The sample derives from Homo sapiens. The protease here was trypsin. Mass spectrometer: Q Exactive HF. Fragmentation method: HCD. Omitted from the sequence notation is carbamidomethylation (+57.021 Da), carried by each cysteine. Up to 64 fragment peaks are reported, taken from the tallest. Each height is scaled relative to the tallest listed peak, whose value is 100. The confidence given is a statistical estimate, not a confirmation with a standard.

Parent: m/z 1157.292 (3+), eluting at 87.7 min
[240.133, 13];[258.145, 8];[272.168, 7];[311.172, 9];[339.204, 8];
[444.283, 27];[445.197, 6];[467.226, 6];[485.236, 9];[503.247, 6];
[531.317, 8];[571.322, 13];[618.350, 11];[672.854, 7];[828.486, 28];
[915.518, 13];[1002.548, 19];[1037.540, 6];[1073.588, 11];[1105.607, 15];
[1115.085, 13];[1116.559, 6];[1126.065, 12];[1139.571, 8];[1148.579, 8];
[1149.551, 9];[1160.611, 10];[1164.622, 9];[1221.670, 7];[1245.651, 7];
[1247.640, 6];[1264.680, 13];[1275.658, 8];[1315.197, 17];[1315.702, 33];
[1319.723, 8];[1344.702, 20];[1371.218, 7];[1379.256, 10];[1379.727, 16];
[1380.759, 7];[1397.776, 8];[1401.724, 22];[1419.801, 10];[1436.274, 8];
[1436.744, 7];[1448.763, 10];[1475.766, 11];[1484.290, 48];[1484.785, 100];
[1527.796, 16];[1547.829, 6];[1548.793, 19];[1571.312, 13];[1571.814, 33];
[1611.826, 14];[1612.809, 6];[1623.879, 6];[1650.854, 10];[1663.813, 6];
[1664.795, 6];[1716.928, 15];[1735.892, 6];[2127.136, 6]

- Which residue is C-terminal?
  Residue: lysine (K).

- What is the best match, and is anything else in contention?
    GISASSPLQTSLVRPAGLADFGPSSASSPLSSPLSK | 90%

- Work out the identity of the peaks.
  y30++ 13C (1484.785), y30++ (1484.290), y27++ 13C (1315.702), y32++ 13C (1571.814), y8+ (828.486), y4+ (444.283), y15+ (1401.724), y14+ (1344.702), y16+ (1548.793), y10+ (1002.548), y27++ (1315.197), y31++ (1527.796), y26++ (1264.680), b3-H2O+ (240.133), y23++ (1115.085), y9+ (915.518), y32++ (1571.312), y30-NH3++ (1475.766), y6+ (618.350), y11+ (1073.588), y12+ (1160.611), b4-H2O+ (311.172), b6-H2O+ (485.236), y24++ (1164.622), y5+ (531.317), internal PLQ (339.204), b3+ (258.145), b14+ (1397.776), y14++ (672.854), b14-NH3+ (1380.759), b6+ (503.247), y13+ (1247.640), y17+ (1663.813)

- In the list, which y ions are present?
  y4, y5, y6, y8, y9, y10, y11, y12, y13, y14, y15, y16, y17, y23, y24, y26, y27, y30, y31 and y32.

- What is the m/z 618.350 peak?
  That's y6+ at m/z 618.350, in other words the last 6 residues (SSPLSK), charge 1+.

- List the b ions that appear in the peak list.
  b3, b6 and b14.

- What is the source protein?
  Chromatin-remodeling ATPase INO80 (INO80, Q9ULG1), residues 1485 to 1520.